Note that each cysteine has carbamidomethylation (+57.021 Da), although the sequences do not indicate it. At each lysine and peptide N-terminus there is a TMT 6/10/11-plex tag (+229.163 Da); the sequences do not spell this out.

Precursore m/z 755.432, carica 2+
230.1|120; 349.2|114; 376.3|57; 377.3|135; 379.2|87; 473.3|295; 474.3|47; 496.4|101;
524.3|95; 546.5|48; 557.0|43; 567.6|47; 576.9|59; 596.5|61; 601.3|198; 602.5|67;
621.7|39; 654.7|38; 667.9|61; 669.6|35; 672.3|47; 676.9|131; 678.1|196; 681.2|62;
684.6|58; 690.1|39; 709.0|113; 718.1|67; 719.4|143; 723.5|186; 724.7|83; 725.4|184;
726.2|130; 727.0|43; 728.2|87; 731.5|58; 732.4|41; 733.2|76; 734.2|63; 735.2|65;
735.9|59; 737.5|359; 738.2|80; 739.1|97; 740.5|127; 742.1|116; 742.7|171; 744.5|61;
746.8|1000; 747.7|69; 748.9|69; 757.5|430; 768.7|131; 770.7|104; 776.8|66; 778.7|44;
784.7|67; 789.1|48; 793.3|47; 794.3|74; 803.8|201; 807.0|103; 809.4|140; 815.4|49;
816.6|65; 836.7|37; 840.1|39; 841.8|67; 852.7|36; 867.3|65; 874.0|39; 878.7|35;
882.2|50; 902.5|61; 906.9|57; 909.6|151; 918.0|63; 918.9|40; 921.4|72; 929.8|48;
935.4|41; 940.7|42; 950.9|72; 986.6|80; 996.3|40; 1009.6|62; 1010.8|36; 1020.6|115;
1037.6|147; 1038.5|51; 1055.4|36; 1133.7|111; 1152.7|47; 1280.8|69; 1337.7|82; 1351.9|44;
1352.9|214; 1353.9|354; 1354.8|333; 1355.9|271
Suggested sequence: FFGGDRGAPK, 0.99
Elemental formula: C64[13C]8H110N16[15N]2O17
Theoretical neutral mass: 1508.8505 Da
Bond coverage: 6 of 9
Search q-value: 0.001
Protein match: Myelin basic protein (MBP, P02686)
Protein positions: 178-187
Observed mass: 1508.849 Da
Residues whose order the peaks leave open: G3-D5, G7-A8
Explained peaks: 349.2 a1; 376.3 y1; 377.3 b1; 473.3 y2; 474.3 y2 isotope; 496.4 a2; 524.3 b2; 601.3 y4; 602.5 y4 isotope; 725.4 a5; 740.5 y5-NH3; 746.8 prec-H2O 2+; 757.5 y5; 909.6 b6; 986.6 y8; 1020.6 b8-NH3; 1037.6 b8; 1038.5 b8 isotope; 1133.7 y9

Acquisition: The sample derives from Homo sapiens. Cleavage enzyme: trypsin. Instrument and fragmentation method: Orbitrap Fusion, CID. Fragment m/z values are accurate only to about 0.5.